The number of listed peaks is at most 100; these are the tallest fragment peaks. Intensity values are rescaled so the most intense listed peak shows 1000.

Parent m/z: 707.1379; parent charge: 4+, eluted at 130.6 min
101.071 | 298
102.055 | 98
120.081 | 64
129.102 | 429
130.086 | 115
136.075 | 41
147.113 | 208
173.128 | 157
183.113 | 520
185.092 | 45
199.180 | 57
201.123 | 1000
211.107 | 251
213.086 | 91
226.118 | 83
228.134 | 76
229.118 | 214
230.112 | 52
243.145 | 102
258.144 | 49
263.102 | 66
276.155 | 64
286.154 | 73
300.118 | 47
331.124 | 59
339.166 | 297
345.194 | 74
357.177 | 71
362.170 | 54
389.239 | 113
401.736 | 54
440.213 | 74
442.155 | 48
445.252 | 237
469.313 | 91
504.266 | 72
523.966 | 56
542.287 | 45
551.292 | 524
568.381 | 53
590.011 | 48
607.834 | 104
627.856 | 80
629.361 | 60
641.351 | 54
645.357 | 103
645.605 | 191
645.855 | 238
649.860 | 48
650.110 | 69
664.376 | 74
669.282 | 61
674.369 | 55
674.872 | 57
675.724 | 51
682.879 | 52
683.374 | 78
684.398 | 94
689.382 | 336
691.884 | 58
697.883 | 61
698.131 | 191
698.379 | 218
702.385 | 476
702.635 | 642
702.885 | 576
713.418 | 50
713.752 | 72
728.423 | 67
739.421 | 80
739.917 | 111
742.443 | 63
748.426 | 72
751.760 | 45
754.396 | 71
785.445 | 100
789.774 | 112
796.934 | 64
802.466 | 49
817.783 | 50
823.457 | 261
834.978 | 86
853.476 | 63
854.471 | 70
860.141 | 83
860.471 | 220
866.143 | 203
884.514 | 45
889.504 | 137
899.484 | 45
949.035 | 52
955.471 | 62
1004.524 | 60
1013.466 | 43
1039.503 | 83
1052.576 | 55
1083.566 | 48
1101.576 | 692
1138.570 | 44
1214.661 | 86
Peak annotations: imm. Q at 101.07, a1 at 102.06, y1-H2O at 129.10, y1-NH3 at 130.09, y1 at 147.11, int. PD-CO at 185.09, a2 at 201.12, b2-H2O at 211.11, int. PD at 213.09, int. VQ at 228.13, b2 at 229.12, int. QT at 230.11, int. NK at 243.15, y2-H2O at 258.14, y2 at 276.16, int. PDS at 300.12, int. TND at 331.12, b3-H2O at 339.17, y6^2 at 345.19, b3 at 357.18, y3 at 389.24, y7^2 at 401.74, b4-H2O at 440.21, y8^2 at 445.25, int. NKLI at 469.31, y4 at 504.27, y14^3 at 523.97, y10-H2O^2 at 542.29, y10^2 at 551.29, y16^3 at 590.01, y11^2 at 607.83, y23^4 at 649.86, y23^4 iso1 at 650.11, y12^2 at 664.38, b6-H2O at 669.28, y18^3 at 675.72, y6 at 689.38, precursor-H2O^4 at 702.39, precursor-NH3^4 at 702.64, precursor-NH3^4 iso1 at 702.89, y19^3 at 713.42, y19^3 iso1 at 713.75, y13^2 at 728.42, y20^3 at 751.76, y14^2 at 785.45, y21^3 at 789.77, b14-H2O^2 at 796.93, y7 at 802.47, y22^3 at 823.46, y15^2 at 834.98, b15-H2O^2 at 853.48, y23^3 at 866.14, y16^2 at 884.51, y8 at 889.50, y17^2 at 949.04, y9 at 1004.52, b9-H2O at 1039.50, y10-H2O at 1083.57, y10 at 1101.58, b10-H2O at 1138.57, y11 at 1214.66
Plausible peptides: {"EVQTNDLKEVVNKLIPDSIGKDIEK selected as M+1": 0.90}
Modified residues: none
Chemical formula: C123H210N32O43
Bond coverage: 22 of 24
Precursor neutral mass: 2824.522 Da (M+1 peak)
Stretches of unproven order: E1-V2, G20-K21

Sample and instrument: Source species: Homo sapiens. Sample details: method: strong cation exchange fractionation; extract: strong cation exchange peptide fraction; fraction: SCX fraction 5. The proteins were cleaved with trypsin. The spectra were recorded with HCD fragmentation.